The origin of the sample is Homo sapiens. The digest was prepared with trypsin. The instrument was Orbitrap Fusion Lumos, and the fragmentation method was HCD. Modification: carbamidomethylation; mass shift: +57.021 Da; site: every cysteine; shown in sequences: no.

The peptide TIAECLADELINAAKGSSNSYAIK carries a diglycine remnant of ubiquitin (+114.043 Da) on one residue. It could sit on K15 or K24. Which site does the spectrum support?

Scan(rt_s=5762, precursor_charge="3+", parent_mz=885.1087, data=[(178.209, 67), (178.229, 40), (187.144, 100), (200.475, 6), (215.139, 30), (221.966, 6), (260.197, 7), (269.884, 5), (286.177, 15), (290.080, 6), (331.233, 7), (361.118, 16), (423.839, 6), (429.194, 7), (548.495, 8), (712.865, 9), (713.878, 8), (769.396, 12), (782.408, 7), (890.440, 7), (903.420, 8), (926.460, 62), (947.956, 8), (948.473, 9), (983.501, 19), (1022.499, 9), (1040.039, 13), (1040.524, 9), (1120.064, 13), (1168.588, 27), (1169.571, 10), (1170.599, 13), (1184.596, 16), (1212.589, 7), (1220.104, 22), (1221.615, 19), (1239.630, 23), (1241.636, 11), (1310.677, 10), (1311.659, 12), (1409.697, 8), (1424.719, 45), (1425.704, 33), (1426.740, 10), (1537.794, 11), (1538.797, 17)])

It sits on K15: TIAECLADELINAAK(gg)GSSNSYAIK. The site that agrees with y2 at 260.197, y7 at 782.408 and y9 at 926.460 is K15 and not K24.

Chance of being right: 99%
Matched peaks: 260.20 [y2] | 331.23 [y3] | 782.41 [y7] | 926.46 [y9] | 1168.59 [y10] | 1239.63 [y11] | 1310.68 [y12] | 1424.72 [y13] | 712.87 [y13^2+] | 1537.79 [y14] | 769.40 [y14^2+] | 983.50 [y18^2+] | 1040.04 [y19^2+] | 1120.06 [y20^2+] | 1184.60 [y21^2+] | 1220.10 [y22^2+] | 215.14 [b2] | 286.18 [b3] | 1221.62 [y11-H2O] | 187.14 [a2] | 290.08 [internal EC] | 361.12 [internal AEC] | 1538.80 [y14 isotope]